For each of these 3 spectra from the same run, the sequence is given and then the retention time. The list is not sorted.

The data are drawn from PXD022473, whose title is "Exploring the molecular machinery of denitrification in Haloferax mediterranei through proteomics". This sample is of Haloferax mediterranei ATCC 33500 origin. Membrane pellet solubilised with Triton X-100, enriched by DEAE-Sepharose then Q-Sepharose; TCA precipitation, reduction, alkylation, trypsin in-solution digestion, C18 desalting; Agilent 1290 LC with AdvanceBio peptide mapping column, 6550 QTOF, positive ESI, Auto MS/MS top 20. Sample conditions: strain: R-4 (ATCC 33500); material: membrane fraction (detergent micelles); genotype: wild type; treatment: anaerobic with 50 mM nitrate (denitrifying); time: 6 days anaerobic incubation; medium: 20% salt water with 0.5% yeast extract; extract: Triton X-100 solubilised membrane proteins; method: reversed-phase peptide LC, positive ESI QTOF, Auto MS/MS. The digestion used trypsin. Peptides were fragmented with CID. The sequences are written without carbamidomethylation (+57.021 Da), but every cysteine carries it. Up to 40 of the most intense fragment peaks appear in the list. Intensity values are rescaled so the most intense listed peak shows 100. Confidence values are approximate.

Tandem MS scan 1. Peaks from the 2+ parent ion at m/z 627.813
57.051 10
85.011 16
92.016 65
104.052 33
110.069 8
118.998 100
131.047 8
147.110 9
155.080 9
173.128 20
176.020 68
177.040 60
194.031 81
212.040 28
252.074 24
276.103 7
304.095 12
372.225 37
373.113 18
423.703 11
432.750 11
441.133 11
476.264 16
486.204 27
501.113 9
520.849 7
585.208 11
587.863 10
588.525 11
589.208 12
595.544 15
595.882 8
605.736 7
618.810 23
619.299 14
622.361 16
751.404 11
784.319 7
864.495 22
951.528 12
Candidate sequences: {"DGMSIELHPGAK": 0.99}
Labelled peaks: {"immonium M": 104.052, "immonium H": 110.069, "y1": 147.110, "a3": 276.103, "b3": 304.095, "y4": 372.225, "b4-H2O": 373.113, "y8++": 432.750, "y9++": 476.264, "b5-H2O": 486.204, "precursor-H2O++": 618.810, "precursor-NH3++": 619.299, "y6": 622.361, "y7": 751.404, "y8": 864.495, "y9": 951.528}
Recorded at 43.9 min

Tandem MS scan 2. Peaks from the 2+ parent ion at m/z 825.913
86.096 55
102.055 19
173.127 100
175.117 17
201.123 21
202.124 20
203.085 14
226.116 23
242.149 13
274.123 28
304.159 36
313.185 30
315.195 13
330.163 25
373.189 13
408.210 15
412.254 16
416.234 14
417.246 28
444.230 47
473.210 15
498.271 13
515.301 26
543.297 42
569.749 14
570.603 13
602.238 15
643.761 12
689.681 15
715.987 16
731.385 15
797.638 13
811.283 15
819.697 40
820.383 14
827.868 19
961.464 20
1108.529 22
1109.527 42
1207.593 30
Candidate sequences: {"MAAGLVFDDTGGVLER": 0.99}
Labelled peaks: {"immonium L/I": 86.096, "immonium E": 102.055, "y1": 175.117, "b2": 203.085, "int AGL": 242.149, "b3": 274.123, "y2": 304.159, "a5": 416.234, "y3": 417.246, "b5": 444.230, "a6": 515.301, "b6": 543.297, "y9": 961.464, "y10": 1108.529, "y11": 1207.593}
Recorded at 78.3 min

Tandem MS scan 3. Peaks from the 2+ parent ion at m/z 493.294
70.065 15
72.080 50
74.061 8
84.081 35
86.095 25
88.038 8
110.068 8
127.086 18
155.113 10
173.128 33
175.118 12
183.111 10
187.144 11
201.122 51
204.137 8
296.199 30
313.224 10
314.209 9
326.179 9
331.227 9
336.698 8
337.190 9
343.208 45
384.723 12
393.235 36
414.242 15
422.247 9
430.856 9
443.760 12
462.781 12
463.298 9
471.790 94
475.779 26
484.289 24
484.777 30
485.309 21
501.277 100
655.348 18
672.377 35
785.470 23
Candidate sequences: {"VTLK(+43.01)SAPAR": 0.90}
Labelled peaks: {"immonium P": 70.065, "immonium V": 72.080, "immonium T": 74.061, "immonium L/I": 86.095, "a2": 173.128, "y1": 175.118, "b2-H2O": 183.111, "b2": 201.122, "b3-H2O": 296.199, "b3": 314.209, "y3-NH3": 326.179, "y6++": 336.698, "y3": 343.208, "y7-NH3++": 384.723, "y7++": 393.235, "y4": 414.242, "y8++": 443.760, "precursor-H2O++": 484.289, "precursor-NH3++": 484.777, "b4": 485.309, "y5": 501.277, "y6-NH3": 655.348, "y6": 672.377, "y7": 785.470}
Recorded at 27.4 min